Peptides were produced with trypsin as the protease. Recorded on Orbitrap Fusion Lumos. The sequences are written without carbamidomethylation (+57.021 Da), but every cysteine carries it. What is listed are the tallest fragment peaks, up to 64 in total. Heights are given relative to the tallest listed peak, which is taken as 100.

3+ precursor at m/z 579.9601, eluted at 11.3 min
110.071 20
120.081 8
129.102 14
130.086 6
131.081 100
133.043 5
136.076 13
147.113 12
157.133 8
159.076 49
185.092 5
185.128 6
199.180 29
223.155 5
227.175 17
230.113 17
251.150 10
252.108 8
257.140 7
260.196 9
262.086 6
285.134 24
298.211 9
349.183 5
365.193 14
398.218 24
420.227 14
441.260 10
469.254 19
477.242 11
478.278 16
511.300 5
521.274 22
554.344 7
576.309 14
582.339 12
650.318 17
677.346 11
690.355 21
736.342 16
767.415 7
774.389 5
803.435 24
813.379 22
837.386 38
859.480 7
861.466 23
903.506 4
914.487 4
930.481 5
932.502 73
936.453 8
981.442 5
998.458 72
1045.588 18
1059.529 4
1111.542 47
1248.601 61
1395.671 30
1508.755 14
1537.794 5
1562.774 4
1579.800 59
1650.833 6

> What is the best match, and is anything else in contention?
SAALFHLGQYETCLK, probability 99%

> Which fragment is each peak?
147.113: y1
260.196: y2
420.227: y3
521.274: y4
650.318: y5
813.379: y6
998.458: y8
1111.542: y9
1248.601: y10
1395.671: y11
1508.755: y12
1579.800: y13
1650.833: y14
159.076: b2
230.113: b3
129.102: y1-H2O
130.086: y1-NH3
981.442: y8-NH3
1562.774: y13-NH3
131.081: a2
157.133: int AL-CO
185.128: int AL
223.155: int HL-CO
251.150: int HL
257.140: int FH-CO
262.086: int TC
285.134: int FH
398.218: int LFH
469.254: int ALFH
511.300: int LFHL
110.071: H immonium
120.081: F immonium
133.043: C(cam) immonium
136.076: Y immonium

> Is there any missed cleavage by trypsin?
Zero.